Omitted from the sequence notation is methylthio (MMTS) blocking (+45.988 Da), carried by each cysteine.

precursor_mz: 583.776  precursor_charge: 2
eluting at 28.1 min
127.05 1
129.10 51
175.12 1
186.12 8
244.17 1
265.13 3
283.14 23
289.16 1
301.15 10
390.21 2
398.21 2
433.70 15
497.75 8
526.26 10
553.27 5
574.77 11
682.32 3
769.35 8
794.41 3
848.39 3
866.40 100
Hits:
1) N[Deamidated]GKPSEYTGGR: almost certain, 99%
Calculated monoisotopic mass: 1165.5364 Da | Intensity explained: 74% | Bond coverage: 9 of 10 | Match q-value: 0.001 | Protein match: protein disulfide-isomerase (HPBE_LOCUS6202, A0A183FHF8) | Position in protein: 106-116 | Stretches of unproven order: none
Ions assigned:
175.12	y1
283.14	b3-H2O
289.16	y3
301.15	b3
390.21	y4
433.70	y8^2+
497.75	y9^2+
526.26	y10^2+
553.27	y5
574.77	prec-H2O^2+
682.32	y6
769.35	y7
848.39	y8-H2O
866.40	y8

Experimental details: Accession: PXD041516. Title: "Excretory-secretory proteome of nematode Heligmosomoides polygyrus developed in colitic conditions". The biological material was derived from Heligmosomoides polygyrus bakeri. Sample details: material: excretory-secretory products; time: L4 stage (6 days post infection). The peptides result from digestion with trypsin. Analysis was carried out on LTQ Orbitrap Elite.